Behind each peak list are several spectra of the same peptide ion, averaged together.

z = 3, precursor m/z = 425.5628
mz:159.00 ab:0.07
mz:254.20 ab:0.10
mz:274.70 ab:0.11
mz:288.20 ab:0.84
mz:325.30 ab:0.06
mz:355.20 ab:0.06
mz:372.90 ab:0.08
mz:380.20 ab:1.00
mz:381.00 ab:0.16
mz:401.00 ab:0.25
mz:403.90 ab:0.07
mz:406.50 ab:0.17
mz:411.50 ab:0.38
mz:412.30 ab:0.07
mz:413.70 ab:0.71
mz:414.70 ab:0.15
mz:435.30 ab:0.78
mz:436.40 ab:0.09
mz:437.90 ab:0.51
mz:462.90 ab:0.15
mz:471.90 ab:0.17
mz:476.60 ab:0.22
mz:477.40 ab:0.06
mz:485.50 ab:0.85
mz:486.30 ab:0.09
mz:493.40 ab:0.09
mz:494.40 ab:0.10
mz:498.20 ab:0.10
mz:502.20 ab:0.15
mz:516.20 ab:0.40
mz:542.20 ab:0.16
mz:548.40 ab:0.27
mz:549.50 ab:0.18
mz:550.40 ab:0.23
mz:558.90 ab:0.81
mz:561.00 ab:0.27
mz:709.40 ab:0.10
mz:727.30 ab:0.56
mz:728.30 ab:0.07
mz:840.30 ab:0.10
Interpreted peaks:
- 288.20: y2
- 435.30: y3
- 548.40: y4
- 274.70: y4++
- 380.20: y6++
- 437.90: y7++
- 502.20: y8++
- 558.90: y9++
- 159.00: b2
- 516.20: b5
- 727.30: b7
- 840.30: b8
- 494.40: b9++
- 493.40: y8-H2O++
- 254.20: b3-H2O
- 498.20: b5-H2O
- 355.20: b7-H2O++
- 485.50: b9-H2O++
- 436.40: y3 isotope
- 728.30: b7 isotope
Suggested sequence: GTLEDPNLFIR
Chance of being right: 99%
Modified residues: none
Calculated monoisotopic mass: 1273.6667 Da
Share of listed intensity explained: 66%
Protein: Chaperone protein HtpG (htpG, P0A6Z3)

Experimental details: Species of origin: Escherichia coli. MS/MS fragmentation: CID. The fragment scans are low resolution (about ±0.5 m/z).